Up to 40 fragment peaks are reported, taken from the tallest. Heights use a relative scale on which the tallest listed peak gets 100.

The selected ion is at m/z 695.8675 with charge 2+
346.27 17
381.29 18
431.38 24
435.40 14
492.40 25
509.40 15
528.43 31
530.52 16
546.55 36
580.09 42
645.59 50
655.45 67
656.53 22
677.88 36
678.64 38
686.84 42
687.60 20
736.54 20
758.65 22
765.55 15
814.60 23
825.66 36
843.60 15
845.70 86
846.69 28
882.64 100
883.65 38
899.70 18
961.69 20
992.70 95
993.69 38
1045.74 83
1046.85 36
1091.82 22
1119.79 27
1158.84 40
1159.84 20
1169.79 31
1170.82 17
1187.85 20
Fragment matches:
- y4, 431.38
- y5 +V, 530.52
- y6 +D, 645.59
- y7 +L, 758.65
- y8 +S, 845.70
- y9 +M(+15.99), 992.70
- y10 +V, 1091.82
- b11, 1187.85
- b4-18, 381.29
- b5-18, 528.43
- b8-18, 843.60
- b11-18, 1169.79
- b5 or y10^2+, 546.55
- prec-18^2+, 686.84
- y8 isotope, 846.69
- y9 isotope, 993.69
- b11-18 isotope, 1170.82
Hits: {"EGLVM(+15.99)SLDVNIGK": 0.99}
Calculated monoisotopic mass: 1389.7174 Da
Intensity explained: 43%
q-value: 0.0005
Neutral mass: 1389.720 Da

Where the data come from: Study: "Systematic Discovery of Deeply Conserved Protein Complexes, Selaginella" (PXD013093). The specimen is from Selaginella moellendorffii. Sample conditions: run type: fraction series; material: green tissue; extract: native protein extract, size exclusion chromatography; fraction: SEC fraction 20. Proteolysis was carried out with trypsin. Recorded on Orbitrap Fusion Lumos. MS2 resolution: low (0.5 m/z tolerance).